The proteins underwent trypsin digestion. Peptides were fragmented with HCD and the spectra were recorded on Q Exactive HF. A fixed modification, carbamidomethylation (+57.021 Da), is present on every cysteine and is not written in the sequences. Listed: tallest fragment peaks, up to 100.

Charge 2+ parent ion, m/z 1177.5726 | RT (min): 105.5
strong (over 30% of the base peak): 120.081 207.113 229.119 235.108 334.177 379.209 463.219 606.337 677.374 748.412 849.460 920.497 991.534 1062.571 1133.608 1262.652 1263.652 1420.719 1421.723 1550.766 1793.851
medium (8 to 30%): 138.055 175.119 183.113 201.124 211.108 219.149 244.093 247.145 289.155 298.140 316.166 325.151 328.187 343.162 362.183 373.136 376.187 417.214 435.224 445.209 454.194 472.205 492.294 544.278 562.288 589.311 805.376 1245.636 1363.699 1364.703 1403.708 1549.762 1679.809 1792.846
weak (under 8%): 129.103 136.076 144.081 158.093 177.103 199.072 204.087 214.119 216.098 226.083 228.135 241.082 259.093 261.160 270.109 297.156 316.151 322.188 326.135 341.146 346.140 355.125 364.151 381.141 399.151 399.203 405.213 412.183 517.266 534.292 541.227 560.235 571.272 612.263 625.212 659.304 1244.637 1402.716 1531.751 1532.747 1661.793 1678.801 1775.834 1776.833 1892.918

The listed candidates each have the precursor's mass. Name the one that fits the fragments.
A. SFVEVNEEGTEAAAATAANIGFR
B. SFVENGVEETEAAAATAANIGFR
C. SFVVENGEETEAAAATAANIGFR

The answer is A. Tally of matched b and y ions: 23 for A, 17 for B and 19 for C.

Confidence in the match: very strong, 99%
Fragment annotation: [(120.081, "imm. F"), (158.093, "y1-NH3"), (175.119, "y1"), (201.124, "internal-VE-CO"), (207.113, "a2"), (211.108, "internal-VE-H2O"), (214.119, "internal-VN"), (216.098, "internal-NE-CO"), (219.149, "internal-FV-CO"), (226.083, "internal-NE-H2O"), (228.135, "internal-NI"), (229.119, "internal-VE"), (235.108, "b2"), (241.082, "internal-EE-H2O"), (244.093, "internal-NE"), (247.145, "internal-FV"), (259.093, "internal-EE"), (316.166, "b3-H2O"), (322.188, "y2"), (325.151, "internal-EVN-H2O"), (328.187, "internal-VEV"), (334.177, "b3"), (343.162, "internal-EVN"), (355.125, "internal-NEE-H2O"), (362.183, "y3-NH3"), (373.136, "internal-NEE"), (376.187, "internal-FVE"), (379.209, "y3"), (435.224, "a4"), (445.209, "b4-H2O"), (463.219, "b4"), (472.205, "internal-EVNE"), (492.294, "y4"), (534.292, "a5"), (544.278, "b5-H2O"), (562.288, "b5"), (589.311, "y5-NH3"), (606.337, "y5"), (659.304, "b6-NH3"), (677.374, "y6"), (748.412, "y7"), (805.376, "b7"), (849.460, "y8"), (920.497, "y9"), (991.534, "y10"), (1062.571, "y11"), (1133.608, "y12"), (1244.637, "y13-H2O"), (1262.652, "y13"), (1263.652, "y13 M+1"), (1363.699, "y14"), (1364.703, "y14 M+1"), (1402.716, "y15-H2O"), (1403.708, "y15-H2O M+1"), (1420.719, "y15"), (1421.723, "y15 M+1"), (1531.751, "y16-H2O"), (1532.747, "y16-NH3"), (1549.762, "y16"), (1550.766, "y16 M+1"), (1661.793, "y17-NH3"), (1678.801, "y17"), (1775.834, "y18-NH3"), (1776.833, "y18-NH3 M+1"), (1792.846, "y18")]